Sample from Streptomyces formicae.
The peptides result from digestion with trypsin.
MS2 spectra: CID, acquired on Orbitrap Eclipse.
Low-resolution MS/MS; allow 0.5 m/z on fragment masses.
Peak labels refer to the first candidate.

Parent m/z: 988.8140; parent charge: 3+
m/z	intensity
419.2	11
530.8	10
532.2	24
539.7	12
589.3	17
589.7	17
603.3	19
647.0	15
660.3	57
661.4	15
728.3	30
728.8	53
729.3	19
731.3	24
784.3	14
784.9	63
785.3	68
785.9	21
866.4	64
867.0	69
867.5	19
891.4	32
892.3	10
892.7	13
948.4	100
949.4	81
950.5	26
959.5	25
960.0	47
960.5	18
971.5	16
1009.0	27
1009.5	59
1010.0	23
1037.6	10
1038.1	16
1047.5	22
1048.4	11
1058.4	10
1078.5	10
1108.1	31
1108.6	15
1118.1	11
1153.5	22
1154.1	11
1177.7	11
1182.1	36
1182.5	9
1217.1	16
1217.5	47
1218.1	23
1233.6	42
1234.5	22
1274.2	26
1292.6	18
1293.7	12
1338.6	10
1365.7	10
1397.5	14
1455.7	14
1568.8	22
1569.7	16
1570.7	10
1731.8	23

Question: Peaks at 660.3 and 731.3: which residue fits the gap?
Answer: Difference 71.0, in line with alanine (A) (residue mass 71.0).

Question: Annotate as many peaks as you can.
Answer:
419.2  y3
532.2  y4
603.3  y5
660.3  y6
731.3  y7
891.4  y8
948.4  y9
1047.5  y10
1233.6  y11
1078.5  b7
1177.7  b8
1292.6  b9
647.0  b9 2+
1455.7  b10
728.3  b10 2+
1568.8  b11
785.3  b11 2+
1731.8  b12
866.4  b12 2+
959.5  b13 2+
1037.6  b15 2+
1153.5  b17 2+
1182.1  b18 2+
1217.5  b19 2+
1338.6  b21 2+
1108.6  b16-H2O 2+
661.4  y6 iso1
892.3  y8 iso1
1048.4  y10 iso1
1234.5  y11 iso1
1293.7  b9 iso1
1569.7  b11 iso1

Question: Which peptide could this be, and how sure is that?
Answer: [TMTpro]-TVDDLTEVDYLYWVGC[Carbamidomethyl]AGALEDR
Certainty: very strong, 99%
Could also be: none found

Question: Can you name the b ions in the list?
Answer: b7, b8, b9, b10, b11, b12, b13, b15, b17, b18, b19 and b21.

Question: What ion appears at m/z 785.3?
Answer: The signal at m/z 785.3 corresponds to b11 2+, namely the first 11 residues (TVDDLTEVDYL), charge 2+.